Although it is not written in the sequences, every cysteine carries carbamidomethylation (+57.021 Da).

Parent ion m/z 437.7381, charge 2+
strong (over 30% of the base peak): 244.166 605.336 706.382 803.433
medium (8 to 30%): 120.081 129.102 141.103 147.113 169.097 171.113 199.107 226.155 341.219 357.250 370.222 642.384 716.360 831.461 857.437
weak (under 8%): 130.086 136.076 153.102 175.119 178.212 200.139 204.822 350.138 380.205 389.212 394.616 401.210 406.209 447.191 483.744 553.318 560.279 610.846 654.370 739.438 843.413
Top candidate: APTTM[+15.9949]LPK
Confidence: 0.99
Mods: oxidation on M5; Formula: C38H67N9O12S; Mass error: -1.5 ppm; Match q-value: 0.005; From protein: Enhancer of mRNA-decapping protein 4 isoform X1 (LOC113501101, A0A7E5WB31); Taxon: Trichoplusia ni; Observed mass: 873.462 Da; Order taken from the database: T4-M5
What each peak is:
- 147.113: y1+
- 244.166: y2+
- 357.250: y3+
- 605.336: y5+
- 706.382: y6+
- 803.433: y7+
- 169.097: b2+
- 129.102: y1-H2O+
- 130.086: y1-NH3+
- 226.155: y2-H2O+
- 642.384: y6-CH4SO+
- 739.438: y7-CH4SO+
- 141.103: a2+
- 171.113: internal PT-CO
- 199.107: internal PT
- 350.138: internal TTM[+15.9949]
- 447.191: internal PTTM[+15.9949]
- 560.279: internal PTTM[+15.9949]L

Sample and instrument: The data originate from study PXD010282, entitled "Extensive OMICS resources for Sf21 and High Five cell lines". Organisms in this study: Spodoptera frugiperda and Trichoplusia ni. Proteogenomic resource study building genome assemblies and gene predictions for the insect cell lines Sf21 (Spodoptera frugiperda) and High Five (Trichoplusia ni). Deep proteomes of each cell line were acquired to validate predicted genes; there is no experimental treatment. Experimental condition: strain: High Five; material: cells; extract: tryptic peptides, high pH reversed-phase prefractionated; method: MaxQuant Andromeda peak list, HCD FTMS. Enzyme used for proteolysis: trypsin. The peak lists were processed by MaxQuant, which moves fragments of known charge to their 1+ m/z.